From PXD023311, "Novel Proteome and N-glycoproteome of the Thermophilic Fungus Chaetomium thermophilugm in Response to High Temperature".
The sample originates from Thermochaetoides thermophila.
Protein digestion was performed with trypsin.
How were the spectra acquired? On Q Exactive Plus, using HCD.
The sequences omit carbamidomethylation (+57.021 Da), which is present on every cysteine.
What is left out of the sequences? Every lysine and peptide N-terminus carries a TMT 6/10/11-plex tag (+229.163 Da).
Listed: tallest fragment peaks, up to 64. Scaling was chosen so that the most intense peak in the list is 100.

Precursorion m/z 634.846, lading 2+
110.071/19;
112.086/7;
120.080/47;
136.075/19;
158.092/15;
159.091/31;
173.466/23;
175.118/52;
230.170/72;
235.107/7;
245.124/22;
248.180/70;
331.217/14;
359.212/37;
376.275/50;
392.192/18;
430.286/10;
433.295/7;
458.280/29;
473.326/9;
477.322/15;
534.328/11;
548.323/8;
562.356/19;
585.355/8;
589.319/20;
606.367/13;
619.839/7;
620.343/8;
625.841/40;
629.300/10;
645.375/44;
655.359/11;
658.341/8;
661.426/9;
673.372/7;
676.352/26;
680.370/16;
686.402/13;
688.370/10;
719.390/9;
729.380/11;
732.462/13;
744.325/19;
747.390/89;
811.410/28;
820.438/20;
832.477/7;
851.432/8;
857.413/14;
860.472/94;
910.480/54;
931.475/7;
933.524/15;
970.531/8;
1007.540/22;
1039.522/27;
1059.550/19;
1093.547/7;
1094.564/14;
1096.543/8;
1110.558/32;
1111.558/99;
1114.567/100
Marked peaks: immonium R-NH3 = 112.086 | immonium F = 120.080 | y1-NH3 = 158.092 | y1 = 175.118 | tag ion = 230.170 | int(FS) = 235.107 | y2-NH3 = 245.124 | a1 = 331.217 | b1 = 359.212 | y3-NH3 = 392.192 | a2 = 430.286 | b2 = 458.280 | b3 = 589.319 | precursor-H2O^2 = 625.841 | b4-H2O = 658.341 | b4 = 676.352 | y6 = 680.370 | a5 = 719.390 | b5-H2O = 729.380 | b5 = 747.390 | y7 = 811.410 | a6 = 832.477 | b6 = 860.472 | y8 = 910.480 | b7 = 1007.540 | b8 = 1094.564
Call: EVMSAIFSR
Confidence in the match: 99%
Calculated monoisotopic mass: 1267.6797 Da | Cleavages seen: 8 of 8 | Protein: Putative transcriptional coactivator HFI1 protein (CTHT_0063310, G0SED0) | Residues: 281-289 | Protein's organism: Chaetomium thermophilum | Measured neutral mass: 1267.677 Da | Order not fixed by the main ion series: none